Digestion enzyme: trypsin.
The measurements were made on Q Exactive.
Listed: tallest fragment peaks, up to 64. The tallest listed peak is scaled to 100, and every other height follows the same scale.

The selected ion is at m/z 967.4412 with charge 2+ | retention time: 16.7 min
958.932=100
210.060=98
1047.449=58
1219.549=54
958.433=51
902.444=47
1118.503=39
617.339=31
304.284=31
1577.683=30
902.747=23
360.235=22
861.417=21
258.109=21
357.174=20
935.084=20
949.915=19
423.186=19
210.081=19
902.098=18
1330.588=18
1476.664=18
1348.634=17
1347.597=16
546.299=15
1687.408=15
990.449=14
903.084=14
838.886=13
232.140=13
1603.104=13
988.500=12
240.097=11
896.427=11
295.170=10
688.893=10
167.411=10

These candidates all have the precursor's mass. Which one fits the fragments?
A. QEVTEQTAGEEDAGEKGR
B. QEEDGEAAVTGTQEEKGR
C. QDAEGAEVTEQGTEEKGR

A, namely QEVTEQTAGEEDAGEKGR.

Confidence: 0.99
Peak assignments: y_2 = 232.140, y_3 = 360.235, y_5 = 546.299, y_6 = 617.339, y_8 = 861.417, y_9 = 990.449, y_11 = 1118.503, y_12 = 1219.549, y_13 = 1347.597, y_14 = 1476.664, y_15 = 1577.683, y_16^2 = 838.886, b_2 = 258.109, b_3 = 357.174, y_13-NH3 = 1330.588, b_2-H2O = 240.097, prec-H2O^2 = 958.433, prec-NH3^2 = 958.932